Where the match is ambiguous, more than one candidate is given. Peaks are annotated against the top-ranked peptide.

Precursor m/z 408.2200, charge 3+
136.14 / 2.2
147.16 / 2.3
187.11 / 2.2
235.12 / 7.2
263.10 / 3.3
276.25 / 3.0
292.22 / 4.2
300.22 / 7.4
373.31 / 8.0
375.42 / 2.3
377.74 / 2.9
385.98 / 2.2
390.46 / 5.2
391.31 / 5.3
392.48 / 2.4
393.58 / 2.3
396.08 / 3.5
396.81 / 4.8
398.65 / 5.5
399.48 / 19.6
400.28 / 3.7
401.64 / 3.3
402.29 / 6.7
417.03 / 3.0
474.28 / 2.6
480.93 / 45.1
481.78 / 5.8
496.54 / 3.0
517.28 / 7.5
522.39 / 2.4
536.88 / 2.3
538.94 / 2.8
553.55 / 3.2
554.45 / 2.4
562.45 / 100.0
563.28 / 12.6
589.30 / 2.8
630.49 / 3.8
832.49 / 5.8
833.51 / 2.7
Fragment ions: 147.16 = y1 | 276.25 = y2 | 480.93 = y8^2 | 562.45 = y9^2 | 391.31 = b3 | 538.94 = b9^2 | 235.12 = a2 | 136.14 = immonium Y
Best match: VYKPNFTPEK 0.99
PTMs: none
Intensity explained: 53%
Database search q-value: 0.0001
Precursor neutral mass: 1221.638 Da
Residues whose order the peaks leave open: P4-P8

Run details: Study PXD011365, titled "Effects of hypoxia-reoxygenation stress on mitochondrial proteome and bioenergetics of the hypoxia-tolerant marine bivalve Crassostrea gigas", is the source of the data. In terms of species, the sample is from Magallana gigas. Sample details: material: gill mitochondria; extract: phosphoprotein-enriched mitochondrial proteins. For digestion, trypsin was used. Fragments were measured at unit resolution, so match them within 0.5 m/z.